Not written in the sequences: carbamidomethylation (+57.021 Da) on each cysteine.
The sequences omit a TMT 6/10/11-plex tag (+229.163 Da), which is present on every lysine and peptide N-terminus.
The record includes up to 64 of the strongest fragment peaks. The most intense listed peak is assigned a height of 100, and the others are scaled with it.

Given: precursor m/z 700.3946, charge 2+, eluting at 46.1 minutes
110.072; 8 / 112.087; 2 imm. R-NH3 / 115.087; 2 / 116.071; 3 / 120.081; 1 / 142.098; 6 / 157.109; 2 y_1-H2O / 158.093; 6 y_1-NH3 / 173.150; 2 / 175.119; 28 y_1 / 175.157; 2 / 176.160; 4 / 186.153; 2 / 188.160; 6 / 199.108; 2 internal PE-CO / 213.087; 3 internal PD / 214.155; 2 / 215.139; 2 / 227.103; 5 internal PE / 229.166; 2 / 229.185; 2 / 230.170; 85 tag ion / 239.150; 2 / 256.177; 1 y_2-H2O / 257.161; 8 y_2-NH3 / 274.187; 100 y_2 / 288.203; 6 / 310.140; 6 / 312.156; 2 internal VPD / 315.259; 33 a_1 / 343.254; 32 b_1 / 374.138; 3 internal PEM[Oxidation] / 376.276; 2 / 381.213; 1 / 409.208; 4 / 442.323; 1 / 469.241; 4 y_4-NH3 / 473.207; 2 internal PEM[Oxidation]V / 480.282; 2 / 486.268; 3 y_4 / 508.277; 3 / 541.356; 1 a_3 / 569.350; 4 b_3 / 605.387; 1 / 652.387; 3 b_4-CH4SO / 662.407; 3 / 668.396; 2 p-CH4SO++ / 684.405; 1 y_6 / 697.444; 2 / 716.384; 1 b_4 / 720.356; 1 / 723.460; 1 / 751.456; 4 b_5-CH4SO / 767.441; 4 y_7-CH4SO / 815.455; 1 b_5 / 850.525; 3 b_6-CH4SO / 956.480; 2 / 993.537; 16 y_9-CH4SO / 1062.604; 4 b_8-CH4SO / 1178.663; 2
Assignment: IPEM[Oxidation]VVPDVR [secure]
PTMs: oxidation on M4
Calculated mass: 1398.7744 Da
Mass error: +0.2 ppm
Matched intensity: 81%
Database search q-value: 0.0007
Protein: Periaxin (Prx, O55103)
Taxon: Mus musculus

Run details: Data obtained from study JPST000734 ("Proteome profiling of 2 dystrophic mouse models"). Species: Mus musculus. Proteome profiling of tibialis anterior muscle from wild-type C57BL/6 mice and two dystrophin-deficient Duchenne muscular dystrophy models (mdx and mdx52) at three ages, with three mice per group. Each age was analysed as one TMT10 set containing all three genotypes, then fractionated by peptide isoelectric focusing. Sample details: strain: C57BL/6 background; material: tibialis anterior muscle; health: mixed: healthy and Duchenne muscular dystrophy models; time: 16 weeks of age; multiplexed genotypes: wild type, mdx, mdx52 (3 mice each); fraction: IEF fraction 35. Cleaved with trypsin. Run on Q Exactive, fragmented with HCD.